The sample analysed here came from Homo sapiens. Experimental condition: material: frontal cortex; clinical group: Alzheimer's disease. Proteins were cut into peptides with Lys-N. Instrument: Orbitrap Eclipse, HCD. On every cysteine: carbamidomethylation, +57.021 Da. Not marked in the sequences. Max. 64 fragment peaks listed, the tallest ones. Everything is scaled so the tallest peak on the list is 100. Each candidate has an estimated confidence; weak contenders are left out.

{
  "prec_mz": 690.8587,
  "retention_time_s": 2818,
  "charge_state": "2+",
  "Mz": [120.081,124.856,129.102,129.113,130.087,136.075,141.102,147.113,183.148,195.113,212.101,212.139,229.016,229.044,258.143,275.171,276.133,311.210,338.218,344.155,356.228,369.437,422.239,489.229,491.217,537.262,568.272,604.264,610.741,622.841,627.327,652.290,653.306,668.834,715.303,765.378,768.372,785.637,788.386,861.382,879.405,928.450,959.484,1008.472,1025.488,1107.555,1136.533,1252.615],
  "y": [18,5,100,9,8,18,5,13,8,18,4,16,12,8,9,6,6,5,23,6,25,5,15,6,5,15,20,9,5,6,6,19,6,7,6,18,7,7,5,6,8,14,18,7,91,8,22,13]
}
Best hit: KVQPYLDDFQK
Est. probability: 99%
PTMs: none | Monoisotopic mass: 1379.7085 Da | Mass error: -4.1 ppm | Backbone bonds with an ion: 9 of 10 | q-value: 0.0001 | Protein: Apolipoprotein A-I (APOA1, P02647) | Position in protein: 120-130 | Observed mass: 1379.703 Da | Residues the ladder does not order: V2-Q3
Labelled peaks: 147.113 -> y1; 275.171 -> y2; 422.239 -> y3; 537.262 -> y4; 652.290 -> y5; 765.378 -> y6; 928.450 -> y7; 1025.488 -> y8; 1252.615 -> y10; 356.228 -> b3; 959.484 -> b8; 129.102 -> y1-H2O; 130.087 -> y1-NH3; 258.143 -> y2-NH3; 1008.472 -> y8-NH3; 1136.533 -> y9-NH3; 568.272 -> y9-H2O++; 338.218 -> b3-H2O; 276.133 -> int. FQ; 489.229 -> int. PYLD; 604.264 -> int. PYLDD; 120.081 -> Imm-F; 136.075 -> Imm-Y